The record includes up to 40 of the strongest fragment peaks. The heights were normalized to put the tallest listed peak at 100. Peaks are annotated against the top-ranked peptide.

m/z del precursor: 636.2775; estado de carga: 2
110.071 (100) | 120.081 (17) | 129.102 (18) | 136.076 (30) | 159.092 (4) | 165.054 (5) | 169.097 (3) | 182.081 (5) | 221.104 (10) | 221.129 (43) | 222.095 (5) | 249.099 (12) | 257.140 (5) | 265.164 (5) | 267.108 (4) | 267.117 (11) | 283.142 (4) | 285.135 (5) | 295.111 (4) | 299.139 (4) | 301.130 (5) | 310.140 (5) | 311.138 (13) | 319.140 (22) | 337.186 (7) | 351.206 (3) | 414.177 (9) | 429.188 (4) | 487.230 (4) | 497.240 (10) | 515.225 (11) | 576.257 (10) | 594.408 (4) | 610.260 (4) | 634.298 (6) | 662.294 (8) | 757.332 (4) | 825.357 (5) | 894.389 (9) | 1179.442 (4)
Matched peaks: 182.081 = y1, 319.140 = y2, 610.260 = y4, 757.332 = y5, 894.389 = y6, 515.225 = b4, 662.294 = b5, 825.357 = b6, 301.130 = y2-H2O, 429.188 = y3-H2O, 221.129 = a2, 487.230 = a4, 634.298 = a5, 249.099 = internal EH-H2O, 257.140 = internal HF-CO, 267.108 = internal EH, 285.135 = internal HF, 311.138 = internal FY, 414.177 = internal FEH, 576.257 = internal HFYQ, 110.071 = imm. H, 120.081 = imm. F, 136.076 = imm. Y
Rank 1: TFEHFYQHY - 99%
PTMs: none; Theoretical neutral mass: 1270.5407 Da; Mass error: -0.2 ppm; Backbone bonds with an ion: 6 of 8; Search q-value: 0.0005; Measured neutral mass: 1270.540 Da

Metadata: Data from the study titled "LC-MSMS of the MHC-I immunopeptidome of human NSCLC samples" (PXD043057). The sample derives from Homo sapiens. The sample: material: lung tumor tissue; clinical group: non-small cell lung carcinoma; extract: MHC class I immunoprecipitation (W6/32), eluted peptides. No enzymatic digestion preceded the measurement of these peptides. The peptides were measured on orbitrap.